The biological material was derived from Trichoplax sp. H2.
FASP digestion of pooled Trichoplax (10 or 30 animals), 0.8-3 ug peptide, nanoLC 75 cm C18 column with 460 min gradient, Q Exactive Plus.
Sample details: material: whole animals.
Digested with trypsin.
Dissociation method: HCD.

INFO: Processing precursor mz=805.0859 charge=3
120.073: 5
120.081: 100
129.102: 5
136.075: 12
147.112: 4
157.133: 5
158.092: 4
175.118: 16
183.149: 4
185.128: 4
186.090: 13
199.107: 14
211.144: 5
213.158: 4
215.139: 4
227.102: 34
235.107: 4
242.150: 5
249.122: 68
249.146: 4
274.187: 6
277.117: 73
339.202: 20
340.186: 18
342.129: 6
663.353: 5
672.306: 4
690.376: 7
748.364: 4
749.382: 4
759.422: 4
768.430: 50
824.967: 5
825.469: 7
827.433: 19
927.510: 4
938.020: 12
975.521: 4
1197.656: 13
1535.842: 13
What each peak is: 120.081 imm. F, 157.133 int AL-CO, 158.092 y1-NH3, 175.118 y1, 183.149 int LP-CO, 185.128 int AL, 199.107 int PE-CO, 211.144 int LP, 213.158 int LV, 215.139 int TI, 227.102 int PE, 242.150 int LQ, 249.122 a2, 277.117 b2, 339.202 int PLQ, 340.186 int PEL, 342.129 int DPE, 663.353 y12²⁺, 690.376 y6, 759.422 y14-H2O²⁺, 768.430 y14²⁺, 824.967 y15²⁺, 825.469 y15²⁺ isotope, 827.433 y7, 938.020 y17²⁺, 1197.656 y11, 1535.842 y14
Potential peptides:
- FEFDPELPLQSALVHTAETIR	90%
Modifications: none; Chemical formula: C110H169N27O34; Monoisotopic mass: 2412.2325 Da; Matched intensity: 88%; Bonds covered: 9 of 20; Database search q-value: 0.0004; Measured neutral mass: 2412.236 Da